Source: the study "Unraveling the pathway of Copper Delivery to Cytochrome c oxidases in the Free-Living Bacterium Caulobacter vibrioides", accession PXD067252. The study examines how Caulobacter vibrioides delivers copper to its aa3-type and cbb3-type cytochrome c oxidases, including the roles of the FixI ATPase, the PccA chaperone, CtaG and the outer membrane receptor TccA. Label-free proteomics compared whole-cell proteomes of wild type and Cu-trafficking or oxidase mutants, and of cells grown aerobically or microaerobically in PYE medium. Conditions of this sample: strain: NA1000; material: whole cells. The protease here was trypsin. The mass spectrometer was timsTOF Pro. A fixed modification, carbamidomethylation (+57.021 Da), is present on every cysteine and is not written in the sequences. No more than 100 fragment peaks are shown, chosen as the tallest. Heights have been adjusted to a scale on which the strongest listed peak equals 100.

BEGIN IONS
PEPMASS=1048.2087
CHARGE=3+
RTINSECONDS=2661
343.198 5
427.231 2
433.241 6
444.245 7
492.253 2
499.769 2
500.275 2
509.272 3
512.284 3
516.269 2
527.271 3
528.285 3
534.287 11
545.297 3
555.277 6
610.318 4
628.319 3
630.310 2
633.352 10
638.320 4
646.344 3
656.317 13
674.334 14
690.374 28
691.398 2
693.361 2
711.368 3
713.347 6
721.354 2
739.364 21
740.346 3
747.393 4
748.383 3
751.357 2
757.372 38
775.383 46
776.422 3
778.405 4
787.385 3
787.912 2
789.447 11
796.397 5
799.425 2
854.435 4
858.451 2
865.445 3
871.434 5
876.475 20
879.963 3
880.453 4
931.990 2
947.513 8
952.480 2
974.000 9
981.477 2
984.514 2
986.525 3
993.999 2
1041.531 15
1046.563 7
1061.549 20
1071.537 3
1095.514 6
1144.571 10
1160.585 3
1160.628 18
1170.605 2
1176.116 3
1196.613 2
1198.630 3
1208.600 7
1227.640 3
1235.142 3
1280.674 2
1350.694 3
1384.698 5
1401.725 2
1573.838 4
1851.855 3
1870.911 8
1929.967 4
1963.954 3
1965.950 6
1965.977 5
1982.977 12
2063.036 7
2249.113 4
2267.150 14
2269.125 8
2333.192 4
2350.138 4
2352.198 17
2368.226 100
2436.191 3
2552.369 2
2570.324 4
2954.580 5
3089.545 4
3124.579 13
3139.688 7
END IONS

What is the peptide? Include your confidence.
1. TQLTETTPPNLSTWGQNLVNASVGVTNTAK (0.99)

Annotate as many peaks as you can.
y23 = 2368.226, b7 = 775.383, b7-H2O = 757.372, y7 = 690.374, y9 = 876.475, y11 = 1061.549, y12 = 1160.628, b21 = 2267.150, b6 = 674.334, b6-H2O = 656.317, b18 = 1982.977, y5 = 534.287, y8 = 789.447, y6 = 633.352, y19^2 = 974.000, y10 = 947.513, b4 = 444.245, b5-H2O = 555.277, b18-NH3 = 1965.950, y4 = 433.241, b3 = 343.198, b13 = 1384.698, y16-NH3^2 = 778.405, b21-H2O = 2249.113, y25 = 2570.324, a7 = 747.393, int. PPNLST = 610.318, b8-H2O = 854.435, y19-NH3 = 1929.967, y17^2 = 879.963, y24^2 = 1235.142, y23-NH3^2 = 1176.116, int. PPNLS = 509.272, b23-NH3 = 2436.191, a6 = 646.344, b11 = 1196.613

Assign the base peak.
That peak, m/z 2368.226, is y23: the last 23 residues (PPNLSTWGQNLVNASVGVTNTAK), charge 1+.

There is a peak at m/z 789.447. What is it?
m/z 789.447 is assigned as y8, that is, the last 8 residues (VGVTNTAK), charge 1+.